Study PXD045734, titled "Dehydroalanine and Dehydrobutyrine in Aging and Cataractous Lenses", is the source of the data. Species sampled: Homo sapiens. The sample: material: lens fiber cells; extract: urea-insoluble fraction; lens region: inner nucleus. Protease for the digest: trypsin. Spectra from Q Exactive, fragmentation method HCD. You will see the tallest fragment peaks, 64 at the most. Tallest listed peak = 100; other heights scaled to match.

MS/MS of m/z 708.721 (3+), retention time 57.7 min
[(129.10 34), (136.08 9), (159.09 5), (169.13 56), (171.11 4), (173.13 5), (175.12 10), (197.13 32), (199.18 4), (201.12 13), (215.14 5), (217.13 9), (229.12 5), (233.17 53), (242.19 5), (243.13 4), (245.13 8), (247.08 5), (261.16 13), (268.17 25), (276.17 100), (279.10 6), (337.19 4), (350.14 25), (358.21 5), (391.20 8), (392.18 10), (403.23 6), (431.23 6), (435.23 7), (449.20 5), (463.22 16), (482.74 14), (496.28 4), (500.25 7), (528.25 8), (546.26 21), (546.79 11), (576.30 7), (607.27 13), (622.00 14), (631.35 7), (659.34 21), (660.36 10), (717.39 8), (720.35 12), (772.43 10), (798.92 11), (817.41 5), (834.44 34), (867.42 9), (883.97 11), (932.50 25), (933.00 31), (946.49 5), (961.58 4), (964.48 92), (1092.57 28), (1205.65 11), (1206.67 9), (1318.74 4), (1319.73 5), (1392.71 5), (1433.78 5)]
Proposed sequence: LFPVAYN(deam)LIKPFLSEDTR
P(correct): 0.95
Also possible: none close
Mods: deamidation on N7; Elemental formula: C101H154N22O28; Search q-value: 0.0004; Taxon: Homo sapiens; Neutral mass: 2123.141 Da; Stretches of unproven order: L1-F2, S14-E15
Marked peaks: y1 175.12; y2 276.17; y3 391.20; y5 607.27; y6 720.35; y7 867.42; y8 964.48; y8++ 482.74; y9 1092.57; y9++ 546.79; y10 1205.65; y11 1318.74; y12 1433.78; y12++ 717.39; y13++ 798.92; y14++ 834.44; y15++ 883.97; y16++ 932.50; y16+++ 622.00; b2 261.16; b3 358.21; a2 233.17; internal PV-CO 169.13; internal VA 171.11; internal LS-CO 173.13; internal PV 197.13; internal LS 201.12; internal FP-CO 217.13; internal N(deam)L 229.12; internal IK 242.19; internal FP 245.13; internal PVA 268.17; internal YN(deam) 279.10; internal AYN(deam) 350.14; internal YN(deam)L 392.18; internal PVAY 431.23; internal VAYN(deam) 449.20; internal AYN(deam)L 463.22; internal PVAYN(deam) 546.26; internal PVAYN(deam)L 659.34; Y immonium 136.08; y16++ 13C 933.00